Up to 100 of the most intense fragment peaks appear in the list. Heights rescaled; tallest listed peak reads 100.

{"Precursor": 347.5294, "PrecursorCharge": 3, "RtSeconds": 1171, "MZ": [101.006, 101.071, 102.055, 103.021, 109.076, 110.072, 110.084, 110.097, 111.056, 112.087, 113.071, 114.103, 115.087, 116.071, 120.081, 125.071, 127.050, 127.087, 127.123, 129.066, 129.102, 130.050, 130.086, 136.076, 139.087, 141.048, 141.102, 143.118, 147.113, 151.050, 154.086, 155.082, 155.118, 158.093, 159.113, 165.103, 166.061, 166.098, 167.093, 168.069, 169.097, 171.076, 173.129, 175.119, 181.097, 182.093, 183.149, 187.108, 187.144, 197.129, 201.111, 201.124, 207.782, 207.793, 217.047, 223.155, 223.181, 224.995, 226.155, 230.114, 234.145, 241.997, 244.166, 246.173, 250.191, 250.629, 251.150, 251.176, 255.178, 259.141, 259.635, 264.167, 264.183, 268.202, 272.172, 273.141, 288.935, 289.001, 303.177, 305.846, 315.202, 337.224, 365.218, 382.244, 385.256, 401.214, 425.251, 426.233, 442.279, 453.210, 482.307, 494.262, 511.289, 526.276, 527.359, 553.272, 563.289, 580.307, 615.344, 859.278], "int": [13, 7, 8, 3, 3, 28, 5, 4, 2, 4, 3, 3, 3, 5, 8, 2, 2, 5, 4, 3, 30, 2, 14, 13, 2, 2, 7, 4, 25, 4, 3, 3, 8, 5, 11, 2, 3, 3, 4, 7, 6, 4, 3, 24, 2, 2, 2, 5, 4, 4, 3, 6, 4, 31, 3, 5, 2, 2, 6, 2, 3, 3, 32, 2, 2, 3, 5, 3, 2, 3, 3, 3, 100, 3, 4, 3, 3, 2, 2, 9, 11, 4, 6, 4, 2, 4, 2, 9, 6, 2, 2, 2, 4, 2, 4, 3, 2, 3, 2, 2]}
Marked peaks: {"101.07": "Imm-Q", "102.06": "Imm-E", "127.12": "a1", "129.10": "y1-H2O", "130.09": "y1-NH3", "147.11": "y1", "155.12": "b1", "226.16": "y2-H2O", "244.17": "y2", "250.19": "b2-H2O", "251.18": "b2-NH3", "268.20": "b2", "315.20": "y3", "365.22": "b3-NH3", "382.24": "b3", "425.25": "y4-H2O", "426.23": "y4-NH3", "494.26": "b4-NH3", "511.29": "b4", "580.31": "b5-H2O"}
Match: [+26.0157]-KLNESQAPK
Conf.: 90%
Calculated monoisotopic mass: 1039.5662 Da | Intensity explained: 28% | Bond coverage: 7 of 8 | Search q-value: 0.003 | Protein: Immunoglobulin G-binding protein A (spa, P38507) | Protein's organism: Staphylococcus aureus | Precursor neutral mass: 1039.566 Da

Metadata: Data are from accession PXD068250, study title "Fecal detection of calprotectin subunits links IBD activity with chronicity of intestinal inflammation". Species of origin: Homo sapiens. The digest was prepared with trypsin. The measurements used Orbitrap Eclipse as the mass spectrometer and HCD for fragmentation.